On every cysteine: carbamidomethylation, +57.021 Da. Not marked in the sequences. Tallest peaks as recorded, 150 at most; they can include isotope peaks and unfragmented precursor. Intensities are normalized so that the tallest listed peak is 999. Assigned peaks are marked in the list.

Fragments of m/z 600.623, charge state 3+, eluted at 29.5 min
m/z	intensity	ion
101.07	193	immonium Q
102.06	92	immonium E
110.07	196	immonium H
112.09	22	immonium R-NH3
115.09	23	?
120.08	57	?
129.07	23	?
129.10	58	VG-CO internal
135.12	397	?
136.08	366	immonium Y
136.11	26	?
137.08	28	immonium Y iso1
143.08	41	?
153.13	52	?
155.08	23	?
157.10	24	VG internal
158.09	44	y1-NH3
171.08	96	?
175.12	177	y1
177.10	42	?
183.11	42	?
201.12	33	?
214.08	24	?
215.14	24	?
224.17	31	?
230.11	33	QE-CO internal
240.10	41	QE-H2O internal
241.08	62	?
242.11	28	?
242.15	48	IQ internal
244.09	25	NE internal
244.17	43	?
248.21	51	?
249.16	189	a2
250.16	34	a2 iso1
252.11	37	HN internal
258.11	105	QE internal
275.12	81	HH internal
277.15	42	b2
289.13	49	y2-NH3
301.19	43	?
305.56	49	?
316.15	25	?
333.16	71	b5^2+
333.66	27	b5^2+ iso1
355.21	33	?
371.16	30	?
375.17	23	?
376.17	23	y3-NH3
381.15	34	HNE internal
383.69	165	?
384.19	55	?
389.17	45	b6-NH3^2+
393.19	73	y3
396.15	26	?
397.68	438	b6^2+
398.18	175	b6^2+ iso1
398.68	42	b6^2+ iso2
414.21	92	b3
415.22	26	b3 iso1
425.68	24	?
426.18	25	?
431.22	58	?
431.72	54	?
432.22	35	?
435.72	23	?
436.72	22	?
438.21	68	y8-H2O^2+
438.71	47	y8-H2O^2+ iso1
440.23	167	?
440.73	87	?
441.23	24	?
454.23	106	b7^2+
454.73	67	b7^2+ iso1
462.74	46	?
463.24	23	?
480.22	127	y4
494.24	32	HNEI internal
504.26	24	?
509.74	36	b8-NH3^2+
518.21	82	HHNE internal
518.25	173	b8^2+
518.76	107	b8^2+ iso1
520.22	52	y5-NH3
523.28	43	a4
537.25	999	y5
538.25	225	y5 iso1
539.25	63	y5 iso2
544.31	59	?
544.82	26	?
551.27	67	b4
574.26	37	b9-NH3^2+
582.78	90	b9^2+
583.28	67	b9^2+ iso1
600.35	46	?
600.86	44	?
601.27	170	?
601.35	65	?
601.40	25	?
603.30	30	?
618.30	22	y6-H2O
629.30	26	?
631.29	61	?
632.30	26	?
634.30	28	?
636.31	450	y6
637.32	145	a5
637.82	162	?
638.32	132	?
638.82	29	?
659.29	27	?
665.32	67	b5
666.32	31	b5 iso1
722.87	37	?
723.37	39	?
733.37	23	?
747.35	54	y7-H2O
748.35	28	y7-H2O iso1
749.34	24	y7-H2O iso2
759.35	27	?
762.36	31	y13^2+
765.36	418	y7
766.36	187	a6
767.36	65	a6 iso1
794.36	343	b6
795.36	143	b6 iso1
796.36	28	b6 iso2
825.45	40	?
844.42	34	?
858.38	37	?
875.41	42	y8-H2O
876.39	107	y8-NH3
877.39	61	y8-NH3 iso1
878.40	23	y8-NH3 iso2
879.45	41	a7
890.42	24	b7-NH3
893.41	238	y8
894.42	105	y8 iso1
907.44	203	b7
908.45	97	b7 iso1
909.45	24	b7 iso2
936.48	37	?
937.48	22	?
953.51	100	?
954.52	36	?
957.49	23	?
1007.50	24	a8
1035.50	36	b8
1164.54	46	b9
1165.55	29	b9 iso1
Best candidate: YLHHNEIQEVGSSMR
Conf.: 99%
Close rivals: none close
Monoisotopic mass: 1798.8421 Da
Intensity explained: 70%
Bonds covered: 12 of 14
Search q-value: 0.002
From protein: Fibromodulin (Fmod, P50608)
Taxon: Mus musculus
Precursor neutral mass: 1798.847 Da
Termini: one end was not made by the enzyme

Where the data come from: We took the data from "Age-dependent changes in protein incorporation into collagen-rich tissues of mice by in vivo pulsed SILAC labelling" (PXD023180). This sample is of Mus musculus origin. Proteolysis: trypsin. The data were collected using HCD fragmentation.